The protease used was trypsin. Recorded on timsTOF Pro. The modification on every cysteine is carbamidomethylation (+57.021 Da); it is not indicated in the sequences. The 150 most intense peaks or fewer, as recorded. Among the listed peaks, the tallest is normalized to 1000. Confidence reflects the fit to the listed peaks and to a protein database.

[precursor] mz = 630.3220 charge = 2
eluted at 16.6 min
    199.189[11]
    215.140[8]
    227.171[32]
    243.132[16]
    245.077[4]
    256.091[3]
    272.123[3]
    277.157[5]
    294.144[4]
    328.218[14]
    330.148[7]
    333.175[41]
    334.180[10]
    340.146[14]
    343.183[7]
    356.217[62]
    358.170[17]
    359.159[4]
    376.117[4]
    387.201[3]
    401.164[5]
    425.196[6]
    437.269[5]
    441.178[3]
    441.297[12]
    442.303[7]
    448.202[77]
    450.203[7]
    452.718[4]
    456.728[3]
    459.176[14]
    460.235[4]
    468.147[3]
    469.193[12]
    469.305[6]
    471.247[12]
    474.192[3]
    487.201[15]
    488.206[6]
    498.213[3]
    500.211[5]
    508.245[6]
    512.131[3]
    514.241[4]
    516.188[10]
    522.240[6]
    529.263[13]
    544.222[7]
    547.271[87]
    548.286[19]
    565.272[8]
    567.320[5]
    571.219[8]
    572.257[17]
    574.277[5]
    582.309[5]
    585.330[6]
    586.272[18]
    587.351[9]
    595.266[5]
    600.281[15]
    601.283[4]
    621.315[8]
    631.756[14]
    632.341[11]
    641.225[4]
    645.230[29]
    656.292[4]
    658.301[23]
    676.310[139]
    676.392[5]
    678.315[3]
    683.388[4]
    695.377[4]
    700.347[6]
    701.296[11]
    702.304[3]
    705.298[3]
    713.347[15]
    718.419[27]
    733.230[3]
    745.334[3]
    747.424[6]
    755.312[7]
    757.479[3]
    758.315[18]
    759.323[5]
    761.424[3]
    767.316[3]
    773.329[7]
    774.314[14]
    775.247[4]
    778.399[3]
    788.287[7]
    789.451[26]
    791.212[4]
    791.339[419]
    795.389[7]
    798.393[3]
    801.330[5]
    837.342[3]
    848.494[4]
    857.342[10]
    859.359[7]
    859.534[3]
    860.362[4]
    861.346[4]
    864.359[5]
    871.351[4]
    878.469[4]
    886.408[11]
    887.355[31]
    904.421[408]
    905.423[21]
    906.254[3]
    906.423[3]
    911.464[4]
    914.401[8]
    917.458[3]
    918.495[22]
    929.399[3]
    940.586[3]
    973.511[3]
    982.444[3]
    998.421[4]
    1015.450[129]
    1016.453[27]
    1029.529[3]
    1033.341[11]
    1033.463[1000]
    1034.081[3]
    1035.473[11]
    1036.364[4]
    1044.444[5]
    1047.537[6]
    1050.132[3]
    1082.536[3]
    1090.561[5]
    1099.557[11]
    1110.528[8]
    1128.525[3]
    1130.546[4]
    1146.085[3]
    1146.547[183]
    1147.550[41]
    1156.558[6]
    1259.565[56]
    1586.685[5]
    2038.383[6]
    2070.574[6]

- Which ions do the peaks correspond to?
  * 333.175 = y3 +GEK
* 448.202 = y4 +D
* 547.271 = y5 +V
* 676.310 = y6 +E
* 791.339 = y7 +D
* 904.421 = y8 +I
* 452.718 = y8++
* 1033.463 = y9 +E
* 1146.547 = y10 +I
* 227.171 = b2 +II
* 356.217 = b3 +E
* 529.263 = y5-H2O
* 658.301 = y6-H2O
* 330.148 = y6-NH3++
* 773.329 = y7-H2O
* 774.314 = y7-NH3
* 886.408 = y8-H2O
* 1015.450 = y9-H2O
* 328.218 = a3
* 621.315 = parent-H2O++
* 215.140 = IE-CO internal
* 243.132 = IE internal
* 245.077 = DE internal
* 272.123 = VDG internal
* 401.164 = EVDG internal
* 487.201 = EIDE internal
* 334.180 = y3 isotope
* 488.206 = EIDE internal isotope
* 905.423 = y8 isotope
* 906.423 = y8 2nd isotope
* 1016.453 = y9-H2O isotope
* 1147.550 = y10 isotope

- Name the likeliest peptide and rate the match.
  IIEIDEVDGEK
Probability: 99%

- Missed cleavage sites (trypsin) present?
  There are none.

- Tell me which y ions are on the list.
  y3, y4, y5, y6, y7, y8, y9 and y10.

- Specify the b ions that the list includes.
  b2 and b3.